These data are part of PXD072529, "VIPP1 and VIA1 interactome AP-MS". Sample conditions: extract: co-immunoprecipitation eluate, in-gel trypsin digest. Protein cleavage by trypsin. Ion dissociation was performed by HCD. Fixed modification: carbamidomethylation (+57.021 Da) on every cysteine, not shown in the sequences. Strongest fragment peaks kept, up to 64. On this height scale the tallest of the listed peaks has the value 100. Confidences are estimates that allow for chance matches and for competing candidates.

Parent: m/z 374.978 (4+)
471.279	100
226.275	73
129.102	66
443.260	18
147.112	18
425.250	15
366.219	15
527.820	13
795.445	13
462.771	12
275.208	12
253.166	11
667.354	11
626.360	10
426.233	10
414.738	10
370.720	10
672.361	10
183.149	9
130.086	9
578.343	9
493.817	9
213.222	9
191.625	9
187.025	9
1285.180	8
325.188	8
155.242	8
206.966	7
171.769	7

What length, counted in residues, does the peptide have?
Residue count: 13.

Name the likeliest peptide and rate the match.
KVNTLIRPDGQKK, 99%

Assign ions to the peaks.
y1 at 147.112; y2 at 275.208; y6 at 672.361; y7 2+ at 414.738; y8 2+ at 471.279; y9 2+ at 527.820; y10 2+ at 578.343; b4 at 443.260; y1-H2O at 129.102; y1-NH3 at 130.086; y8-NH3 2+ at 462.771; y11-H2O 2+ at 626.360; b3-NH3 at 325.188; b4-H2O at 425.250; b4-NH3 at 426.233; parent-NH3 4+ at 370.720

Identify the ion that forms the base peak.
m/z 471.279 represents y8 2+, namely the last 8 residues (IRPDGQKK), charge 2+.

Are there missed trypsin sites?
2; cleavage was missed after K1 and K12.

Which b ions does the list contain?
b4.

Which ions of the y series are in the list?
y1, y2, y6, y7, y8, y9 and y10.